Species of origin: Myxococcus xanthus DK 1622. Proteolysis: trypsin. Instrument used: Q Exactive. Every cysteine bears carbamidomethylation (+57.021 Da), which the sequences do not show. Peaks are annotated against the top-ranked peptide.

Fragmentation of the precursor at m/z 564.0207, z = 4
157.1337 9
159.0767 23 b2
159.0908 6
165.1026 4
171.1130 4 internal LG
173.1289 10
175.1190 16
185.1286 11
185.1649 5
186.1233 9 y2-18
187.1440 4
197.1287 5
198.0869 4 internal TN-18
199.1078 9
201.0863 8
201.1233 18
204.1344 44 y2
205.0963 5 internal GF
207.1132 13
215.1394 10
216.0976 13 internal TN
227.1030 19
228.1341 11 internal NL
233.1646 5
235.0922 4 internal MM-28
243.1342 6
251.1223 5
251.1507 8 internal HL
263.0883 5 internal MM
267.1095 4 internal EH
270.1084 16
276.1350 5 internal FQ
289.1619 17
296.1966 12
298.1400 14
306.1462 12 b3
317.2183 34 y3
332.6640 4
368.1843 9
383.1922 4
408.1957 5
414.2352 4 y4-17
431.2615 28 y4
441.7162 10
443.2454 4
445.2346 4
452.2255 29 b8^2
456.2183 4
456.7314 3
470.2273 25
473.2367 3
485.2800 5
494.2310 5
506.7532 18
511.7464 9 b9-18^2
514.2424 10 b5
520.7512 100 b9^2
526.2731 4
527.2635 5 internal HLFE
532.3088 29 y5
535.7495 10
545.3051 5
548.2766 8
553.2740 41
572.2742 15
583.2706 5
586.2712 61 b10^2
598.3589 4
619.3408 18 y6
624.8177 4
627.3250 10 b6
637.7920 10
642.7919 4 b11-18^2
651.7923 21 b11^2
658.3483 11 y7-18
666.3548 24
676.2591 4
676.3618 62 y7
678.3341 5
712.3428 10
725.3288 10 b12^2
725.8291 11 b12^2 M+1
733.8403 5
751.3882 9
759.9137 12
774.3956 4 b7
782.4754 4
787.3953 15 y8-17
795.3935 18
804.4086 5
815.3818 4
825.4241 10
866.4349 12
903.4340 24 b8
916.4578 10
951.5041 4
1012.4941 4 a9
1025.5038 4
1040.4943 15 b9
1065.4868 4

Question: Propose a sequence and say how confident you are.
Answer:
  TGFAHLFEHMMFQGSTNLGK (99%)
Looks chimeric with: LSLEPGDLAELTYGGR (3+, m/z 564.29): y1 175.1190, b2 201.1233, y3 289.1619, y5 553.2740, y6 666.3548, y8 866.4349